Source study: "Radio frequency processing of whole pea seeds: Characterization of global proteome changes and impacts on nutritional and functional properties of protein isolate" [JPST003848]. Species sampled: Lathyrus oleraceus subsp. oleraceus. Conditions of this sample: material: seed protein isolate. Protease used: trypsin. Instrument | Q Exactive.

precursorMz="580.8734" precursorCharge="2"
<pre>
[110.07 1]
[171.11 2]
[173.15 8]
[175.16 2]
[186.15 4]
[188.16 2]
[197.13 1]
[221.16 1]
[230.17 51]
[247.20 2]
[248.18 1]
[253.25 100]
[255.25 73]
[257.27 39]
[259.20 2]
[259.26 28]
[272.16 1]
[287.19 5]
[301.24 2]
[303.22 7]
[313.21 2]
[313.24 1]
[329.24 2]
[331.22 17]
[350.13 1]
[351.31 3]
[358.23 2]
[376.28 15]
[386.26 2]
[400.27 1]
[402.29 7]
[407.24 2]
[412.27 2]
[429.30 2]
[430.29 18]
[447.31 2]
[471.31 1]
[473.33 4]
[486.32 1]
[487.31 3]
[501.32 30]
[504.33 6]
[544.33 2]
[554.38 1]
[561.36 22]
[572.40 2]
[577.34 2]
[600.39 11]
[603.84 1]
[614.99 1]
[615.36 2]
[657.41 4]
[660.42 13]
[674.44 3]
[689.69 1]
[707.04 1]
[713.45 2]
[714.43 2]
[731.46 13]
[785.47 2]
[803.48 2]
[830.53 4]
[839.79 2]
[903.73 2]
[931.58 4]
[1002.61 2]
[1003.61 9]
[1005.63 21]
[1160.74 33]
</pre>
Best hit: [+229.1629]-TVAVGQK[+229.1629] - 99%
Theoretical neutral mass: 1159.7331 Da; Explained intensity: 43%; Bonds covered: 6 of 6; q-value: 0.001; Order not shown by the fragments: none
What each peak is:
230.17  tag ion
303.22  a_1
331.22  b_1
376.28  y_1
402.29  a_2
412.27  b_2-18
430.29  b_2
473.33  a_3
486.32  y_2-18
487.31  y_2-17
501.32  b_3
504.33  y_2
544.33  y_3-17
561.36  y_3
572.40  a_4
600.39  b_4
657.41  b_5
660.42  y_4
714.43  y_5-17
731.46  y_5
785.47  b_6
830.53  y_6
1160.74  precursor